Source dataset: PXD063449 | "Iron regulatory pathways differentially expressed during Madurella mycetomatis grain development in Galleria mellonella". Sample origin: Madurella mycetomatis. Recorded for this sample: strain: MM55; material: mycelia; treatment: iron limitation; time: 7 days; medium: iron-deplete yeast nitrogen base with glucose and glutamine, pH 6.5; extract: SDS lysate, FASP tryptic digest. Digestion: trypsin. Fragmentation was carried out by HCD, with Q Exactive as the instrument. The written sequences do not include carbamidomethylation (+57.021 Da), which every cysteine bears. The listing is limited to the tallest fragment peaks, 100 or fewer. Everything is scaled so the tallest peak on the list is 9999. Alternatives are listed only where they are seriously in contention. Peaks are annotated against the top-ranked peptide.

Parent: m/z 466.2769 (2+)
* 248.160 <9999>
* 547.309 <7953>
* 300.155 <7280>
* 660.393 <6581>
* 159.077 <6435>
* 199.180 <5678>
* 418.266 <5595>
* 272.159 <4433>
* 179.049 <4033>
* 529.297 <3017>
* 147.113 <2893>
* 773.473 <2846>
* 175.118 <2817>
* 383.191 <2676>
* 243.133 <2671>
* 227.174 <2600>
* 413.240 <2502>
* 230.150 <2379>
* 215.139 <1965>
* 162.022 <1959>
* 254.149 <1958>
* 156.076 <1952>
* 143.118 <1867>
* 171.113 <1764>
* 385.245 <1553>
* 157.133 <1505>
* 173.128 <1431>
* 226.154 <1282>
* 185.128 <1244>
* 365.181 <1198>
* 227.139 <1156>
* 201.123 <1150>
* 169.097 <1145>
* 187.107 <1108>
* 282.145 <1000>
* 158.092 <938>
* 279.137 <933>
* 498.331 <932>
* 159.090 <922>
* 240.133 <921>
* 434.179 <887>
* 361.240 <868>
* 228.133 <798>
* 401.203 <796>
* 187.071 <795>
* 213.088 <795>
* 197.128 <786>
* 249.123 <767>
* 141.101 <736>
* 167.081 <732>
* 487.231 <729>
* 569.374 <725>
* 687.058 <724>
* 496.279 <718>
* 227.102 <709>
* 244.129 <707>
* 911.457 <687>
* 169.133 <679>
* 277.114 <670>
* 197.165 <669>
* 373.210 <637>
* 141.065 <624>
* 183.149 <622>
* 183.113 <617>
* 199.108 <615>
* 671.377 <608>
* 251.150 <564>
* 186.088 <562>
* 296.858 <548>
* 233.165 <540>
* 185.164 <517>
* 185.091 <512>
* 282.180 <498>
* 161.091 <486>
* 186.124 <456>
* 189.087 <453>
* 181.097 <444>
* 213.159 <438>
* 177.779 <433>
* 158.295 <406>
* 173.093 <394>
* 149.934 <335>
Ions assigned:
b2-H2O	141.065
internal GI-CO	143.118
y1	147.113
internal AL-CO	157.133
b2	159.077
internal GI	171.113
internal AL	185.128
internal EG	187.071
internal IT-H2O	197.128
internal LI-CO	199.180
y4-NH3^2+	201.123
internal IT	215.139
internal LI	227.174
y2-H2O	230.150
internal IE	243.133
y2	248.160
b3-H2O	254.149
b3	272.159
internal IEG-H2O	282.145
internal IEG	300.155
y3	361.240
b4	385.245
internal EGIT	401.203
internal LIEG	413.240
y4	418.266
b5-H2O	496.279
y5-H2O	529.297
y5	547.309
y6	660.393
y7	773.473
Call: SALIEGITK
Est. probability: 0.99
Lower-ranked matches: -
Monoisotopic mass: 930.5386 Da; Precursor error: +0.7 ppm; Share of listed intensity explained: 66%; Source protein: NADPH--cytochrome P450 reductase (cprA, A0A175W4I6); Residues: 436-444; Precursor neutral mass: 930.539 Da